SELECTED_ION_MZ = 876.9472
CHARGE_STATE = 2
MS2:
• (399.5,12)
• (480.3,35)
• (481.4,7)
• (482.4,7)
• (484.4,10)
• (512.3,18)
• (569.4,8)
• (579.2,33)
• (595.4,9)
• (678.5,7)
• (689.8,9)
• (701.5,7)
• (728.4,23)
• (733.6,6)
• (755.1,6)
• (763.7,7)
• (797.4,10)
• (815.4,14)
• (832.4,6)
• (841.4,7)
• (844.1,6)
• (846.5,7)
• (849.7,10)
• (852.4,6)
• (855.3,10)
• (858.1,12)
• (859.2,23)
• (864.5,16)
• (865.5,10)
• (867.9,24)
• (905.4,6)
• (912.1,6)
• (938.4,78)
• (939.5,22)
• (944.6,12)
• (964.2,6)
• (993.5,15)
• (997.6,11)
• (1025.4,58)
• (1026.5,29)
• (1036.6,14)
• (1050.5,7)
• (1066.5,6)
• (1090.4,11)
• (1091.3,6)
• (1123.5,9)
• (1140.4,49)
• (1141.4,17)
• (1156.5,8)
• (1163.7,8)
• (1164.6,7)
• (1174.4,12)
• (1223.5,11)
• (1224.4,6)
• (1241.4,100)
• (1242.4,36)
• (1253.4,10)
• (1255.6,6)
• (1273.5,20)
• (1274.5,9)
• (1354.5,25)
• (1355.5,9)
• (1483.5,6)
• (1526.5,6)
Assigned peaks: y4 (480.3), y4 M+1 (481.4), a5 (484.4), b5 (512.3), y5 (579.2), b6-18 (595.4), y6 (678.5), b7 (728.4), b8-18 (797.4), b8 (815.4), y7 (841.4), precursor-18^2+ (867.9), y8 (938.4), y8 M+1 (939.5), y9 (1025.4), y9 M+1 (1026.5), y10-17 (1123.5), y10 (1140.4), y10 M+1 (1141.4), b11-18 (1156.5), b11 (1174.4), y11-18 (1223.5), y11 (1241.4), y11 M+1 (1242.4), b12-18 (1255.6), b12 (1273.5), b12 M+1 (1274.5), y12 (1354.5), y12 M+1 (1355.5), y13 (1483.5)
Proposed sequence: IGVEITDSPYVVSSMR
Match probability: 99%
Modifications: none
Calculated mass: 1751.8764 Da
Precursor error: +2.0 ppm
Matched intensity: 70%
Cleavages seen: 10 of 15
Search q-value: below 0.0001
Protein match: Phosphoenolpyruvate carboxykinase [GTP] (BEMITA_LOCUS3703, A0A9P0A1L6)
Position in protein: 182-197
Precursor neutral mass: 1751.880 Da
Residues the ladder does not order: I1-V3, S13-R16

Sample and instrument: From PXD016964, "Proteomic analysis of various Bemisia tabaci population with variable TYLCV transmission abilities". Sample organism: Bemisia tabaci. Experimental condition: material: whole adult insects; medium: cotton seedlings. The digestion used trypsin. Mass spectrometer: LTQ Orbitrap Velos. Fragments were measured at unit resolution, so match them within 0.5 m/z.